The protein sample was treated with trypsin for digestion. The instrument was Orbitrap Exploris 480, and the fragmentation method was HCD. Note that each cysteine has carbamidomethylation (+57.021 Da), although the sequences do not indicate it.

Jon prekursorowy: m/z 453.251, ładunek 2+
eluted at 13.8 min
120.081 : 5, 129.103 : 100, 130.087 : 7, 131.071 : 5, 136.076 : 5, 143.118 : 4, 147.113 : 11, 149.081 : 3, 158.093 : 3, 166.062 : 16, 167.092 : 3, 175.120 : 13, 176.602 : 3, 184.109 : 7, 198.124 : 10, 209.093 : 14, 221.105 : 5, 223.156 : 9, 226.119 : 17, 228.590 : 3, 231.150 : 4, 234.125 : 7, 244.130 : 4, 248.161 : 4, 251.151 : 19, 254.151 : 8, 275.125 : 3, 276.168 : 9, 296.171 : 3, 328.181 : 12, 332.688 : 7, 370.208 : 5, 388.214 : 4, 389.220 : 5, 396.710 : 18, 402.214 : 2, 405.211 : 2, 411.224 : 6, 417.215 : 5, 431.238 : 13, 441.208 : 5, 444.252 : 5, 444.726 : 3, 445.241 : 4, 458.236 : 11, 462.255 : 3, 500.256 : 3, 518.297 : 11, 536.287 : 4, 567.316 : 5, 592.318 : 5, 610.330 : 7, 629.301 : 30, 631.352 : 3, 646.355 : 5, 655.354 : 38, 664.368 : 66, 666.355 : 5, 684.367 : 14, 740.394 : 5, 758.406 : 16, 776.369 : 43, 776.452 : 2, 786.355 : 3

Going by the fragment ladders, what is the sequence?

Precursor at m/z 453.251 and 2+, hence neutral mass 904.487 Da.

y-ion ladder, read starting at the C-terminus, from H2O plus a proton (19.018):
y1 175.120: +156.102 = R
y2 276.168: +101.048 = T
y3 405.211: +129.043 = E
y4 518.297: +113.086 = L/I
y5 655.354: +137.057 = H
How far from the last y ion to MH+? 250.14 = a mass that would fit H + L/I

From the N-terminus, the b series, with one proton (1.007) as its origin:
b2 251.151: +250.144 = a mass that would fit H + L/I
b3 388.214: +137.063 = H

So far the sequence reads {250.144}HLETR, with masses in place of the unread parts. Read L as L or I.

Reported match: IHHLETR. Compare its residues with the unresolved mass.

250.144 = IH (calculated 250.143)
Calculated mass 904.488 Da; observed 904.487 Da.

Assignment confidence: near certain
Annotated peaks: y5 = 655.354, b2 = 251.151, y6^2 = 396.710, y1 = 175.120, y5^2 = 328.181, y4 = 518.297, y2 = 276.168, a2 = 223.156, prec-18^2 = 444.252, b3 = 388.214, y1-17 = 158.093, y3 = 405.211